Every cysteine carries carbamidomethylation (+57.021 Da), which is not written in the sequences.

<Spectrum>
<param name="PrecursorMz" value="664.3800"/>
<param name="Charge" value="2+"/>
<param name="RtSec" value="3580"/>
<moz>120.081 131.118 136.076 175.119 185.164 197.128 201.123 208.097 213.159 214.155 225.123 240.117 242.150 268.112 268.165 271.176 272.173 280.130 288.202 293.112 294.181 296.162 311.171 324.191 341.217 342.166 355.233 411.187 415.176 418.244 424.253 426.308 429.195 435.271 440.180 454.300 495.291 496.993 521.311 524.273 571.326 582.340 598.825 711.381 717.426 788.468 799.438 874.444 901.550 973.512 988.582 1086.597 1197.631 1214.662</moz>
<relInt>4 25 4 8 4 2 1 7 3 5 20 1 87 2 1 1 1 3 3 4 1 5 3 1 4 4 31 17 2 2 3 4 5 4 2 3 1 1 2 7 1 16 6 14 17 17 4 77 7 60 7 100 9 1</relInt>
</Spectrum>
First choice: LQLVYEFFIR
Estimated confidence: 0.35
Close rivals: LQLVYEFFLR (confidence 0.35); IQLVYEFFLR (confidence 0.15)
Observed mass: 1326.745 Da
Identified fragments, assuming the first: 1086.597 = y8, 242.150 = b2, 874.444 = y6, 973.512 = y7, 355.233 = b3, 225.123 = b2-NH3, 582.340 = y4, 711.381 = y5, 1197.631 = y9-NH3, 175.119 = y1, 598.825 = y9-H2O 2+, 214.155 = a2, 435.271 = y3, 426.308 = a4, 293.112 = YE internal, 341.217 = QLV internal, 120.081 = imm. F, 185.164 = LV-CO internal, 136.076 = imm. Y, 288.202 = y2, 454.300 = b4, 213.159 = LV internal, 440.180 = YEF internal, 418.244 = y3-NH3, 271.176 = y2-NH3, 1214.662 = y9

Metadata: Material from Homo sapiens was analysed. Fragmentation method: HCD.